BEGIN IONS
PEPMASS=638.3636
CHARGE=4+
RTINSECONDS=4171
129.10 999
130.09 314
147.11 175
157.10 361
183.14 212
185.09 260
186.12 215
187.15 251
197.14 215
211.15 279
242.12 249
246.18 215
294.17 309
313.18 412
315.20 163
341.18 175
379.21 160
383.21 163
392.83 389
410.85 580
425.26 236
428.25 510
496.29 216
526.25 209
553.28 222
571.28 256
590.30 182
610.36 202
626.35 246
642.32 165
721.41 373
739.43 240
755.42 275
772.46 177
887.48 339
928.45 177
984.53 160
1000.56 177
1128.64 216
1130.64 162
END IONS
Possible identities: {"IGKEPITIPSGVETKIDGQLVEVK": "strong"}
Formula: C114H196N28O37
Calculated monoisotopic mass: 2549.4316 Da
Precursor mass error: -2.5 ppm
Protein: Large ribosomal subunit protein uL6 (rplF, Q8NSX7)
Organism: Corynebacterium glutamicum
Stretches of unproven order: I1-E4, P5-T7, I8-K15, G18-E22
Fragment matches: 130.09 [y1-NH3+] | 147.11 [y1+] | 246.18 [y2+] | 428.25 [b4+] | 721.41 [b7-H2O+] | 739.43 [b7+] | 755.42 [y7-NH3+] | 772.46 [y7+] | 887.48 [y8+] | 1000.56 [y9+]

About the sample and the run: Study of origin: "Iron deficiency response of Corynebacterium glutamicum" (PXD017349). The specimen is from Corynebacterium glutamicum ATCC 13032. The sample: strain: ATCC 13032; genotype: wild type; material: cells; medium: glucose minimal medium; time: late exponential phase; treatment: regular iron; dose: 36 µM iron. Digestion: trypsin. The mass spectrometer was TripleTOF 6600.